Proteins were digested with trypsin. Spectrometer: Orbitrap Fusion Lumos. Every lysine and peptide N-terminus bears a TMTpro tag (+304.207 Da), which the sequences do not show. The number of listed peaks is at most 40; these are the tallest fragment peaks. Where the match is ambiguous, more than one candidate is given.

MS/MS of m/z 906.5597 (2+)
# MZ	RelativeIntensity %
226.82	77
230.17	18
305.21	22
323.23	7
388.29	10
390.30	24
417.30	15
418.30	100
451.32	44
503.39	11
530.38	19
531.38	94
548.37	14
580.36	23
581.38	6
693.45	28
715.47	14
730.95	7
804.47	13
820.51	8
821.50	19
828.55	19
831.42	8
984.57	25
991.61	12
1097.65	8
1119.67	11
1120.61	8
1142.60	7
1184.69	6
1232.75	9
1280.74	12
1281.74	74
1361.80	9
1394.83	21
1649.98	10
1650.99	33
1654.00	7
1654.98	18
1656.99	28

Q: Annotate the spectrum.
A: 305.21 intact tag, 390.30 a1, 418.30 b1, 451.32 y1, 503.39 a2, 531.38 b2, 580.36 y2, 693.45 y3, 715.47 b4, 804.47 y4-NH3, 821.50 y4, 828.55 b5, 984.57 y5, 991.61 b6, 1097.65 y6, 1119.67 b7, 1184.69 y7, 1232.75 b8, 1281.74 y8, 1361.80 b9, 1394.83 y9

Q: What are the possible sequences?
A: LLPSLYQLEK (almost certain, 99%)

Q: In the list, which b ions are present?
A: b1, b2, b4, b5, b6, b7, b8 and b9.

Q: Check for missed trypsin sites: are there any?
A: The peptide contains none.

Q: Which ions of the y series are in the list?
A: y1, y2, y3, y4, y5, y6, y7, y8 and y9.